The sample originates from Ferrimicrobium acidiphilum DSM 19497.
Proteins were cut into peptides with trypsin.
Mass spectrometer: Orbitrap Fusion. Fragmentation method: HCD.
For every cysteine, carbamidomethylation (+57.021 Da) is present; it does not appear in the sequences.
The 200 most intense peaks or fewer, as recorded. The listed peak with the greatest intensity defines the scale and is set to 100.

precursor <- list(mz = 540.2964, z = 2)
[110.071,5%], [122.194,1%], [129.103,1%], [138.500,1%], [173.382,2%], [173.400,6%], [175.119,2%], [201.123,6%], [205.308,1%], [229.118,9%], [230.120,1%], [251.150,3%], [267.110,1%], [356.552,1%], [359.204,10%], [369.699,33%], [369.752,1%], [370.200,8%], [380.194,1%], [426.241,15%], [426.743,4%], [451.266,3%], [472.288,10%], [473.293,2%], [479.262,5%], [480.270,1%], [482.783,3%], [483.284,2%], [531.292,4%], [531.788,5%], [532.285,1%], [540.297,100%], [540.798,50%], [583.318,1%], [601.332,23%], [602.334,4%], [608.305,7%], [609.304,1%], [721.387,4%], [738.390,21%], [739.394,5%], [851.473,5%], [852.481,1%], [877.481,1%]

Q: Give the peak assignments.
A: 175.119 is y_1 +R | 359.204 is y_3 +PS | 472.288 is y_4 +I | 601.332 is y_5 +E | 738.390 is y_6 +H | 369.699 is y_6 2+ | 851.473 is y_7 +L | 426.241 is y_7 2+ | 482.783 is y_8 2+ +L | 229.118 is b_2 +DL | 479.262 is b_4 +LH | 608.305 is b_5 +E | 721.387 is b_6 +I | 583.318 is y_5-H2O | 201.123 is a_2 | 451.266 is a_4 | 531.292 is p-H2O 2+ | 531.788 is p-NH3 2+ | 540.297 is p 2+ | 251.150 is int. LH | 267.110 is int. HE | 380.194 is int. LHE | 110.071 is immonium H | 230.120 is b_2 M+1 | 370.200 is y_6 2+ M+1 | 426.743 is y_7 2+ M+1 | 473.293 is y_4 M+1 | 480.270 is b_4 M+1 | 483.284 is y_8 2+ M+1 | 532.285 is p-NH3 2+ M+1 | 540.798 is p 2+ M+1 | 602.334 is y_5 M+1 | 609.304 is b_5 M+1 | 739.394 is y_6 M+1 | 852.481 is y_7 M+1

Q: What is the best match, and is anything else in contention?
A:
  DLLHEIPSR (99%)

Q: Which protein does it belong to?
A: 1,2-epoxyphenylacetyl-CoA isomerase (paaG2, A0A0D8FQ71), residues 49 to 57.

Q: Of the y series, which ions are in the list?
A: y1, y3, y4, y5, y6, y7 and y8.